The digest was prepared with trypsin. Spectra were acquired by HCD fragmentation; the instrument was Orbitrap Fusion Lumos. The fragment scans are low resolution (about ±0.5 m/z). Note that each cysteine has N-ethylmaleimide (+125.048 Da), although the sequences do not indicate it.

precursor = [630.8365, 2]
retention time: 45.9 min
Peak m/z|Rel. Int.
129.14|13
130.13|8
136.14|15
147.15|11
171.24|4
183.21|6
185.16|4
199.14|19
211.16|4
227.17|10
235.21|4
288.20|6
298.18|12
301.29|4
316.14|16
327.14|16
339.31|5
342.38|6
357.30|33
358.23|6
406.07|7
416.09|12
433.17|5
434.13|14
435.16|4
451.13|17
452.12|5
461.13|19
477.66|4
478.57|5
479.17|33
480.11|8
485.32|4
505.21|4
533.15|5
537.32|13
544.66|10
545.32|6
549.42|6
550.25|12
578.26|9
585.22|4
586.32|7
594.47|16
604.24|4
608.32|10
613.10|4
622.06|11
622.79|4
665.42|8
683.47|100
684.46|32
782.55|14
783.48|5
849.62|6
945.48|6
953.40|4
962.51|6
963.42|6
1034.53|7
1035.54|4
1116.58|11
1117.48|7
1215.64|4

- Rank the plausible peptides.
  CSYVPTKPIK, 99%

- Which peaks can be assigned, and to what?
  129.14 -> y1-H2O, 136.14 -> Imm-Y, 147.15 -> y1, 288.20 -> a2, 298.18 -> b2-H2O, 316.14 -> b2, 339.31 -> y3-H2O, 342.38 -> y6 2+, 357.30 -> y3, 358.23 -> y3 isotope, 451.13 -> a3, 461.13 -> b3-H2O, 479.17 -> b3, 480.11 -> b3 isotope, 485.32 -> y4, 550.25 -> a4, 578.26 -> b4, 622.06 -> prec-H2O 2+, 665.42 -> y6-H2O, 683.47 -> y6, 684.46 -> y6 isotope, 782.55 -> y7, 783.48 -> y7 isotope

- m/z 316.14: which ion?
  Ion: b2. m/z: 316.14. Corresponds to the first 2 residues (CS), charge 1+.

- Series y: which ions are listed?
  y1, y3, y4, y6 and y7.